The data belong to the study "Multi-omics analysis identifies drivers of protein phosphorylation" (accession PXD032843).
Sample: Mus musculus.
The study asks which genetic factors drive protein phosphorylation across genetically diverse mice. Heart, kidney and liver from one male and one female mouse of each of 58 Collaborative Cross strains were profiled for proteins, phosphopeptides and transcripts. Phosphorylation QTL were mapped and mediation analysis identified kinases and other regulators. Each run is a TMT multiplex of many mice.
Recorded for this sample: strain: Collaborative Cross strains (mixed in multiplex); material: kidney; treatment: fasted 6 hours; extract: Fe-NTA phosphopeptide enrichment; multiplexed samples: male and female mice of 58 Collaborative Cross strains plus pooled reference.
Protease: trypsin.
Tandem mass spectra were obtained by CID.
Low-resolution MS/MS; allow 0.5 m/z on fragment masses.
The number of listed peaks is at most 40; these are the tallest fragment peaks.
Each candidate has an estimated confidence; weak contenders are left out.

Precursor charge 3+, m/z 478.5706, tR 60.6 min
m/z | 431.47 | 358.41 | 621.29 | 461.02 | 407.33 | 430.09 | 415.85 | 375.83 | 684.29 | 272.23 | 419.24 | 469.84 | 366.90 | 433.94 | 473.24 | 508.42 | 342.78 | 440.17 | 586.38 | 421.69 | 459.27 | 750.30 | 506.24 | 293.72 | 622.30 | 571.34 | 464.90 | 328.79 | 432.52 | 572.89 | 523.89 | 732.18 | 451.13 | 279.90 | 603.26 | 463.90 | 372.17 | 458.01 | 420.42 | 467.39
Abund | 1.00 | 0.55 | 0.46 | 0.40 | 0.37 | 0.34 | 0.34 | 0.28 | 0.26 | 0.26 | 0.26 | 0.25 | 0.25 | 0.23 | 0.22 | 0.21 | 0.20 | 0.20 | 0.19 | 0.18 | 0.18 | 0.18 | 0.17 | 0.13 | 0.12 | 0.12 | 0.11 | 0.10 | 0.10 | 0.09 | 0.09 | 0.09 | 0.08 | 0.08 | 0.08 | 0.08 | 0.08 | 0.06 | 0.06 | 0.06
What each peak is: {"272.23": "y2 +PR", "419.24": "y3 +F", "506.24": "y4 +S", "621.29": "y5 +D", "750.30": "y6 +E", "375.83": "y6++", "571.34": "b2 +(tmtpro)-S(ph)V", "684.29": "b3 +L", "407.33": "b4++ +E", "464.90": "b5++ +D", "508.42": "b6++ +S", "603.26": "y5-H2O", "586.38": "b3-H3PO4", "358.41": "b4-H3PO4++", "415.85": "b5-H3PO4++", "459.27": "b6-H3PO4++", "572.89": "b7-H2O++", "420.42": "y3 isotope", "622.30": "y5 isotope"}
Best candidate: (tmtpro)-S(ph)VLEDSFPR, 99%
Modified residues: a TMTpro tag on the N-terminus and phosphorylation on S1
Formula: C54[13C]7H98N13[15N]2O22P
Calculated mass: 1432.6924 Da
Precursor mass error: -1.7 ppm
Cleavages seen: 6 of 8
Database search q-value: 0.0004
Protein's organism: Mus musculus